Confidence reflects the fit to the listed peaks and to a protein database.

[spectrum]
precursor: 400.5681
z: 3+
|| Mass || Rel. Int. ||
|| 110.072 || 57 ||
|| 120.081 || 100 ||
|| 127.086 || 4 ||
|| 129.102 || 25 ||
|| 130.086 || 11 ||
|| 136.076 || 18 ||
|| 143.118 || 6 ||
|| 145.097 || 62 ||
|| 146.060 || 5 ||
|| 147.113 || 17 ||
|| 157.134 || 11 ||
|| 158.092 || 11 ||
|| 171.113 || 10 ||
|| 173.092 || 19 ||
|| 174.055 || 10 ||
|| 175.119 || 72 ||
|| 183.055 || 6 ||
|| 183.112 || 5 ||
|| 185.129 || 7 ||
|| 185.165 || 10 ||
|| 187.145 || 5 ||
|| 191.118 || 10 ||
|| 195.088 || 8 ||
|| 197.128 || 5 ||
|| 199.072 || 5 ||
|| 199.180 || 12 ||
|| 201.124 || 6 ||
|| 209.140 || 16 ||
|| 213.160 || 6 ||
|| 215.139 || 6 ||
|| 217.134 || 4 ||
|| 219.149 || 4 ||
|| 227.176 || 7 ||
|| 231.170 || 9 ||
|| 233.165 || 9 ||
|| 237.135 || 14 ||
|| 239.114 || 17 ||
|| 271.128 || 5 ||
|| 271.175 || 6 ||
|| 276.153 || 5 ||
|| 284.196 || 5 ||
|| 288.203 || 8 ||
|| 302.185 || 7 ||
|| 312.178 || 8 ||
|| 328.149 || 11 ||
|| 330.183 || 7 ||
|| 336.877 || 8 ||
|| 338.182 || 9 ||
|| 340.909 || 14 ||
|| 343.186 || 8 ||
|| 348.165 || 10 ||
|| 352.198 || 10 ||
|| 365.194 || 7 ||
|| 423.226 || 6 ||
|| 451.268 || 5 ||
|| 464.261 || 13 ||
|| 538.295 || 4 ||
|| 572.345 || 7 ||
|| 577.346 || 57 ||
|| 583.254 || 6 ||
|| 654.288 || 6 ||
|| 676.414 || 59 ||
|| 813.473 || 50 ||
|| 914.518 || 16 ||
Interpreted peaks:
y1 +R 175.119
y2 +W(+3.99) 365.194
y3 +V 464.261
y4 +L 577.346
y5 +V 676.414
y6 +H 813.473
y7 +T 914.518
b2 +TA 173.092
b6^2 312.178
y1-NH3 158.092
y2-NH3 348.165
a2 145.097
int. AL-CO 157.134
int. AL 185.129
int. VL-CO 185.165
int. LT-CO 187.145
int. LT-H2O 197.128
int. HV-CO 209.140
int. VL 213.160
int. LT 215.139
int. HV 237.135
int. TH 239.114
int. THV 338.182
int. LTH 352.198
int. LTHV 451.268
H immonium 110.072
Possible sequences:
- TALTHVLVW(+3.99)R, very likely, 90%
Molecular formula: C55H90N16O14; Precursor error: +0.2 ppm; Bond coverage: 8 of 9; Neutral mass: 1198.682 Da; Residues whose order the peaks leave open: T1-A2

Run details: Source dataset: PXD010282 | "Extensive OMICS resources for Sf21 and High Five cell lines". Species listed for the study: Spodoptera frugiperda and Trichoplusia ni. Experimental condition: strain: Sf21; material: cells; extract: tryptic peptides, high pH reversed-phase prefractionated; method: MaxQuant Andromeda peak list, HCD FTMS. The digestion used trypsin. Multiply charged fragments may be listed at their singly charged m/z, since the data were charge-deconvoluted.